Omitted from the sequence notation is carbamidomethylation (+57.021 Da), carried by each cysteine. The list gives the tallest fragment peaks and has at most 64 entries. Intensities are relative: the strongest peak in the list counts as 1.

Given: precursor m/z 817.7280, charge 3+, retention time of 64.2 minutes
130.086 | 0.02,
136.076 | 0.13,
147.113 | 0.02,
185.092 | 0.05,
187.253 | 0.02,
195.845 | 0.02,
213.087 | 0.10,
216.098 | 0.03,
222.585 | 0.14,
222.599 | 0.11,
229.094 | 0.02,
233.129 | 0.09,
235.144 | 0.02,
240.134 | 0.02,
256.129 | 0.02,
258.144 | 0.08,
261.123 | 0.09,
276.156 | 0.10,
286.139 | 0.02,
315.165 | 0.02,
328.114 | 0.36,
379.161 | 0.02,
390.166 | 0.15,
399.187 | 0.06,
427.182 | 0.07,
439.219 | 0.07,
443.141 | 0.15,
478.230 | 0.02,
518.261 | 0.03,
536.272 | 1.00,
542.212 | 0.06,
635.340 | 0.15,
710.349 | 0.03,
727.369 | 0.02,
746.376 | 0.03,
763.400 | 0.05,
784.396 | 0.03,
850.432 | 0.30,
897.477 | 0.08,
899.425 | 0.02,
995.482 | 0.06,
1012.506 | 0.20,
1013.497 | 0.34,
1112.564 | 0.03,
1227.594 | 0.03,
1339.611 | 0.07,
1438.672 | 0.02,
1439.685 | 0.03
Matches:
1. LKNNQEGIDPDDVYSQVPYEK	99%
Modified residues: none; Calculated monoisotopic mass: 2450.1601 Da; Error: +0.8 ppm; Bonds covered: 14 of 20; Protein's organism: Cajanus cajan; Measured neutral mass: 2450.162 Da; Order taken from the database: L1-E6, P10-D11
Assigned peaks: y1-NH3 130.086 | imm(Y) 136.076 | y1 147.113 | internal DP-CO 185.092 | internal DP 213.087 | internal SQ 216.098 | internal NN 229.094 | internal PY-CO 233.129 | y2-H2O 258.144 | internal PY 261.123 | y2 276.156 | internal GID 286.139 | internal SQV 315.165 | internal DPD 328.114 | internal YSQ 379.161 | internal PYE 390.166 | internal PDDV 427.182 | y3 439.219 | internal DPDD 443.141 | internal VYSQ 478.230 | y4-H2O 518.261 | y4 536.272 | y5 635.340 | b6-NH3 710.349 | b6 727.369 | y6-NH3 746.376 | y6 763.400 | b7 784.396 | y7 850.432 | b8 897.477 | b9-NH3 995.482 | b9 1012.506 | y8 1013.497 | y9 1112.564 | y10 1227.594 | b12 1339.611 | b13 1438.672 | b13 isotope 1439.685

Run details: The sample under study is from Cajanus cajan. Sample details: material: leaf. Protease for the digest: trypsin. Acquisition instrument: Q Exactive HF.